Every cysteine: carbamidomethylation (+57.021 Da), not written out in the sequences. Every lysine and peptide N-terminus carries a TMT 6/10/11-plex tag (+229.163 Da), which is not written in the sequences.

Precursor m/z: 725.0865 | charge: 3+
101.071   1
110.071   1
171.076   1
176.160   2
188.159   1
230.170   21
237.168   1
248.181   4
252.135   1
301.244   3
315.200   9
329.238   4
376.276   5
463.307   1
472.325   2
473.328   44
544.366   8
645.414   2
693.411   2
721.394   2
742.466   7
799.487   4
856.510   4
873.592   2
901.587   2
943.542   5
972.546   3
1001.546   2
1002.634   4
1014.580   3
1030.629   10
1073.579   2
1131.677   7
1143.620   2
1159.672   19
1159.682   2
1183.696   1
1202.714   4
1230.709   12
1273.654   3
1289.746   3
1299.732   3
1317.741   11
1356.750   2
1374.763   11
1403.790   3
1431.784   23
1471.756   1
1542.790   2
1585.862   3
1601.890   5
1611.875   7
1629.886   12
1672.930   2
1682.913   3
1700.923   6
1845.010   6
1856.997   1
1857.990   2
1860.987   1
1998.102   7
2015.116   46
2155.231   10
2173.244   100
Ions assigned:
immonium Q 101.071
intact tag 230.170
y2(2+) 237.168
a1 301.244
b1 329.238
y1 376.276
y2 473.328
y3 544.366
y4 645.414
y5 742.466
y6 799.487
y7 856.510
a4 873.592
b4 901.587
y8 943.542
a5 1002.634
y9 1014.580
b5 1030.629
a6 1131.677
y10 1143.620
b6 1159.672
a7 1202.714
b7 1230.709
a8 1289.746
b8-H2O 1299.732
b8 1317.741
b9-H2O 1356.750
b9 1374.763
a10 1403.790
b10 1431.784
a12 1601.890
b12-H2O 1611.875
b12 1629.886
a13 1672.930
b13-H2O 1682.913
b13 1700.923
y14 1845.010
prec 2173.244
Suggested sequence: VSKQEEASGGPTAPK
Chance of being right: 99%
PTMs: only the fixed ones
Chemical formula: C86[13C]12H164N21[15N]3O30
Matched intensity: 76%
Order taken from the database: S2-Q4

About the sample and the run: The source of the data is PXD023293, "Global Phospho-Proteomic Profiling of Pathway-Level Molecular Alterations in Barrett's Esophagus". The biological material was derived from Homo sapiens. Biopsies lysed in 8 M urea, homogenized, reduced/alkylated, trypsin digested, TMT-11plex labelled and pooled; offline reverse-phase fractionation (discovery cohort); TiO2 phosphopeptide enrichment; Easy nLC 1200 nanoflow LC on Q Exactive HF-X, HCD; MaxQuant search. Recorded for this sample: material: esophageal biopsy; multiplexed: Barrett's esophagus, paired adjacent normal and non-Barrett's control biopsies. Peptides were generated by digestion with trypsin. The mass spectrometer used for acquisition was Q Exactive HF-X. Processing: isotope clusters collapsed and converted to charge 1; other peaks left as measured.